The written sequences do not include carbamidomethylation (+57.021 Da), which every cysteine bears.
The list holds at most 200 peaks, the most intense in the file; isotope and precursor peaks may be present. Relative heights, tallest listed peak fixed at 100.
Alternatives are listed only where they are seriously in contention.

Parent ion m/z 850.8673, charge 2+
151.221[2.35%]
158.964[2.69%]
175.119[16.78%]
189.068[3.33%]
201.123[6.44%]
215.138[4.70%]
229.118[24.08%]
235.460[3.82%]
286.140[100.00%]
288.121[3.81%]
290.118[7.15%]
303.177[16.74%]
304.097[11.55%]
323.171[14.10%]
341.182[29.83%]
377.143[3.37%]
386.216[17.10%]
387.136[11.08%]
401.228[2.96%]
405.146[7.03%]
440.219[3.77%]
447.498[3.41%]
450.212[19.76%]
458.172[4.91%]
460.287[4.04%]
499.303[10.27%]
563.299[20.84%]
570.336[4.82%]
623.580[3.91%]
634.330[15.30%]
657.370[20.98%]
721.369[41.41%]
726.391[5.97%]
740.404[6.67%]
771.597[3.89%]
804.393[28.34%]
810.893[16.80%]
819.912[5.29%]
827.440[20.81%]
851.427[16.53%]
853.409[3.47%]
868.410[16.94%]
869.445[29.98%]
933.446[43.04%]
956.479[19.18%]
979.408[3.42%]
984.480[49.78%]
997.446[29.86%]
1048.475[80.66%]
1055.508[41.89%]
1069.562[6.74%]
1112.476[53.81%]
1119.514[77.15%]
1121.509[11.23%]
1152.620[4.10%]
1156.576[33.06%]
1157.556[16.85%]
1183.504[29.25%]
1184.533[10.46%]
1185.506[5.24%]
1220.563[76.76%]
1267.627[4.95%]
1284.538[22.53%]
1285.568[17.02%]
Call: LDGMTADEM[+15.9949]SALM[+15.9949]QR
Estimated probability: 99%
Other contenders: none
Theoretical neutral mass: 1699.7215 Da
Precursor error: -0.9 ppm
Backbone bonds with an ion: 13 of 14
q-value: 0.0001
From protein: Glycine--tRNA ligase (LOC113494610, A0A7E5VKI3)
Order not shown by the fragments: L1-D2
Marked peaks: y1 = 175.119 | a2 = 201.123 | b2 = 229.118 | b3 = 286.140 | internal TAD = 288.121 | internal GMT = 290.118 | y2 = 303.177 | internal DGM = 304.097 | y3-CH4SO = 386.216 | internal DGMT = 405.146 | y3 = 450.212 | y4 = 563.299 | y5-CH4SO = 570.336 | y5 = 634.330 | y6-CH4SO = 657.370 | y6 = 721.369 | y7 = 868.410 | y8-CH4SO = 933.446 | y8 = 997.446 | y9-CH4SO = 1048.475 | y9 = 1112.476 | y10-CH4SO = 1119.514 | y10 = 1183.504 | y11-CH4SO = 1220.563 | y11 = 1284.538

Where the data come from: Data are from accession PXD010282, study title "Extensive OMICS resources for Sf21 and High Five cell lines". The study's record names Spodoptera frugiperda and Trichoplusia ni. The protein sample was treated with trypsin for digestion. Multiply charged fragments may be listed at their singly charged m/z, since the data were charge-deconvoluted.